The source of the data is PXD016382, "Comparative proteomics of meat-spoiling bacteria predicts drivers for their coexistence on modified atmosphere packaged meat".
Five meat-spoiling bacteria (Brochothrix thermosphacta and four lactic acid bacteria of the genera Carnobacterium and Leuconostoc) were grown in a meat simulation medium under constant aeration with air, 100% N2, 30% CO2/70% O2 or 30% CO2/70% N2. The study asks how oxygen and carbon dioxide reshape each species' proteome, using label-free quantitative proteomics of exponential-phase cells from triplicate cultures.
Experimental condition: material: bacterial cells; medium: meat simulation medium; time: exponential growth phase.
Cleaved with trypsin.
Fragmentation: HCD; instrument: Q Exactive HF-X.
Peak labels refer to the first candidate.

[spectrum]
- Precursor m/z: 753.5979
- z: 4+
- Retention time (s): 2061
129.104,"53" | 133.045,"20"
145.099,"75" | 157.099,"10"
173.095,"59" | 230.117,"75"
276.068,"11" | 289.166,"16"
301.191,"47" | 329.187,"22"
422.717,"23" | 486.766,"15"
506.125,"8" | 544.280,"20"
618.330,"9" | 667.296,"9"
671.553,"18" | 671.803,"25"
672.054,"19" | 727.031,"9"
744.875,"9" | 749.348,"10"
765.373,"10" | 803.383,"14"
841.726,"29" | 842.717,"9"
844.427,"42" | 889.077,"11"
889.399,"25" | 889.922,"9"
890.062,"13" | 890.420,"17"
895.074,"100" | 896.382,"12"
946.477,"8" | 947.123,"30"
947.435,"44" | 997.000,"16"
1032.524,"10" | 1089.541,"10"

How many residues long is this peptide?
Peptide length = 26 residues.

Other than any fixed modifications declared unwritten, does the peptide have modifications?
Yes, the peptide bears carbamidomethylation on C5.

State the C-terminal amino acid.
Arginine (R).

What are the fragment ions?
289.166	y2
618.330	y5
844.427	y7
422.717	y7++
486.766	y8++
544.280	y9++
946.477	y15++
997.000	y16++
1032.524	y17++
1089.541	y18++
803.383	y20+++
841.726	y21+++
895.074	y22+++
173.095	b2
230.117	b3
329.187	b4
145.099	a2
301.191	a4
749.348	prec-NH3++++
129.104	internal GV-CO
157.099	internal GV
276.068	internal C[Carbamidomethyl]D
506.125	internal C[Carbamidomethyl]DDD
133.045	imm(C(cam))

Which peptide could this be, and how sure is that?
TAGVC[Carbamidomethyl]DDDNATLYQREDDKPETVENR
Match probability: 99%

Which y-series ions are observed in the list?
y2, y5, y7, y8, y9, y15, y16, y17, y18, y20, y21 and y22.

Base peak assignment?
m/z 895.074 represents y22+++, namely the last 22 residues (CDDDNATLYQREDDKPETVENR), charge 3+.

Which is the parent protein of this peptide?
Adenylate kinase (adk, A0A1D2KD15, Brochothrix thermosphacta), residues 146 to 171.